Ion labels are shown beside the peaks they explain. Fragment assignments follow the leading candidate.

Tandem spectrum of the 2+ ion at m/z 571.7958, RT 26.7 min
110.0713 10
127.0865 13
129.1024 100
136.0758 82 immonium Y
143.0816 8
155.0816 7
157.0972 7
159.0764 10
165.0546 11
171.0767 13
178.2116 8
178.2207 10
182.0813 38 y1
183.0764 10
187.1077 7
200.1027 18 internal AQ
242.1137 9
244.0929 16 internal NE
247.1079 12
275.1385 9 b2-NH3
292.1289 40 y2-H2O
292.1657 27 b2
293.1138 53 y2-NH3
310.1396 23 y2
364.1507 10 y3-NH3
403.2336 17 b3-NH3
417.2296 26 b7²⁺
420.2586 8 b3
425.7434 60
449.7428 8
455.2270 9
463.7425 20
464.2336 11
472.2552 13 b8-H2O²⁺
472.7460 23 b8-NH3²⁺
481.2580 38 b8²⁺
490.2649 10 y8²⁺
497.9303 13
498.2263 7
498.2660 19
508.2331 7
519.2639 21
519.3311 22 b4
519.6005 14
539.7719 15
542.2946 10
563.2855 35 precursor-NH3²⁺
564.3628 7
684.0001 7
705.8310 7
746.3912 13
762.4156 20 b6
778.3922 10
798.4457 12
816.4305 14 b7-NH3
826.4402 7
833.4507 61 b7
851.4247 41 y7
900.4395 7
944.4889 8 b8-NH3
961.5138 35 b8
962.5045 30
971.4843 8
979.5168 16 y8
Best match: YKKVNEAQY (near certain, 99%)
Mods: none; Molecular formula: C52H79N13O16; Precursor mass error: +0.2 ppm; Matched intensity: 56%; Backbone bonds with an ion: 7 of 8; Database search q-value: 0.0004; Species: Homo sapiens; Observed mass: 1141.577 Da

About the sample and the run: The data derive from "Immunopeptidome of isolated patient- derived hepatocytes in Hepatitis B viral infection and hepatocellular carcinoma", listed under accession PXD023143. The sample analysed here came from Homo sapiens. The sample: extract: HLA-I bound peptides (immunoprecipitation). Sample preparation did not include digestion with a protease. The mass spectrometer used was Orbitrap Fusion Lumos, with HCD as the fragmentation method.